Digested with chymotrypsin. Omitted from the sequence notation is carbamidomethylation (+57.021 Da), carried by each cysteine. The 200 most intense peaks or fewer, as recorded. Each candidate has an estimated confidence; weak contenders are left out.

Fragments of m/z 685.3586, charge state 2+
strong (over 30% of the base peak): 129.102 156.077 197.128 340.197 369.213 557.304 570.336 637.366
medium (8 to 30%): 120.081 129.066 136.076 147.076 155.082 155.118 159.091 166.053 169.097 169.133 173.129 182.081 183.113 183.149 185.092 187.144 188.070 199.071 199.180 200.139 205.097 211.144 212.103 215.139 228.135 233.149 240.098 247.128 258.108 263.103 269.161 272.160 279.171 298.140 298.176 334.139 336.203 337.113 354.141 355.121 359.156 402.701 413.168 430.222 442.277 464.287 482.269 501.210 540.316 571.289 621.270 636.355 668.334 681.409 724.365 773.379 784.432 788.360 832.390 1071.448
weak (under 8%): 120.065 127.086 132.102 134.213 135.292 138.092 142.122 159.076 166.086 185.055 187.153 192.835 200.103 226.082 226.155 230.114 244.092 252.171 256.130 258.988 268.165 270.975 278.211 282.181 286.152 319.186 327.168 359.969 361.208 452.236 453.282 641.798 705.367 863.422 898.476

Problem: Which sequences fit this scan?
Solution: LTEQNFPSIAIH (firm, 99%)

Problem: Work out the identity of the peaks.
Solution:
y1 156.077
y6 637.366
internal PSIA 369.213
y3 340.197
b2-H2O 197.128
y2 269.161
immonium F 120.081
b2 215.139
internal PSI 298.176
a2 187.144
y7 784.432
y5 540.316
internal TEQ 359.156
internal SIA 272.160
y4 453.282
y8 898.476
y6++ 319.186

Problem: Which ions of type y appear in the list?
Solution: y1, y2, y3, y4, y5, y6, y7 and y8.

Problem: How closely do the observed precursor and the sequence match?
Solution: The mass error is -0.8 ppm, as the calculated m/z is 685.3592.

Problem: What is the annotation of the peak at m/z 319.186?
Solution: Ion y6++ is the peak at m/z 319.186: the last 6 residues (PSIAIH), charge 2+.

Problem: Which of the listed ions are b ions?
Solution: b2.